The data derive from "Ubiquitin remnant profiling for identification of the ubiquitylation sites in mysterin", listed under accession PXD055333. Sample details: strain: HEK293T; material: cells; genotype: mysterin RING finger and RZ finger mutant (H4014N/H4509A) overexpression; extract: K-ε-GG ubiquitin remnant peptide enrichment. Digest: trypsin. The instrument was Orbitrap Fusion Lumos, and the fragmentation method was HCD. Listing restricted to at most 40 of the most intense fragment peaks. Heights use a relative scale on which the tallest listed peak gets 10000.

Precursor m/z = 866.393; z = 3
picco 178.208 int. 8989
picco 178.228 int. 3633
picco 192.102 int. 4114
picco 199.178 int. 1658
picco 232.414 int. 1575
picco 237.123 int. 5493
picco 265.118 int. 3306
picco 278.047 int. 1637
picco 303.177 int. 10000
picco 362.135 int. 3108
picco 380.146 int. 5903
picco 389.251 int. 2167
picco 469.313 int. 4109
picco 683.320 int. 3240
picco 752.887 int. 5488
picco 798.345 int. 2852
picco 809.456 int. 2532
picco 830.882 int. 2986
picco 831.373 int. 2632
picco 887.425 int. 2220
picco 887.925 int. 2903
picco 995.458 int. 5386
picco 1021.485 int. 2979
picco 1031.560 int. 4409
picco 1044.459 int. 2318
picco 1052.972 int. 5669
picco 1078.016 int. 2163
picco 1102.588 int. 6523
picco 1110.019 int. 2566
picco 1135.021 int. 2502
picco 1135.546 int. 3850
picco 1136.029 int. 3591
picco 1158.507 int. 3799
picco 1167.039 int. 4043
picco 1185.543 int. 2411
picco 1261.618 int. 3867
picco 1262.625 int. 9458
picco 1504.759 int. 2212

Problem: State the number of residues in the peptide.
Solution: Peptide length = 20 residues.

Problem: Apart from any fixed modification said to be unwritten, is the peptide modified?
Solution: Yes, the following: a diglycine remnant of ubiquitin on K9, oxidation on M11 and carbamidomethylation on C12.

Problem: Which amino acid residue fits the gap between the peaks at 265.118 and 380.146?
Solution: The peaks are 115.028 apart, matching aspartate (D) with residue mass 115.027.

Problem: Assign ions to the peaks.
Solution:
303.177 → y2 +QR
683.320 → y5 +HQD
798.345 → y6 +D
1158.507 → y9 +C(cam)TV
830.882 → y12^2+ +K(gg)IM(ox)
887.425 → y13^2+ +L
995.458 → y15^2+ +SE
1052.972 → y16^2+ +D
1167.039 → y18^2+ +DL
265.118 → b2 +YT
380.146 → b3 +D
1044.459 → y16-17^2+
362.135 → b3-18
237.123 → a2
469.313 → internal LK(gg)I
887.925 → y13^2+ 13C

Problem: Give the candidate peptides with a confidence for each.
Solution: YTDLDSELK(gg)IM(ox)C(cam)TVDHQDQR (confidence 99%)

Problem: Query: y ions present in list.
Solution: y2, y5, y6, y9, y12, y13, y15, y16 and y18.

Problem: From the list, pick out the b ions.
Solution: b2 and b3.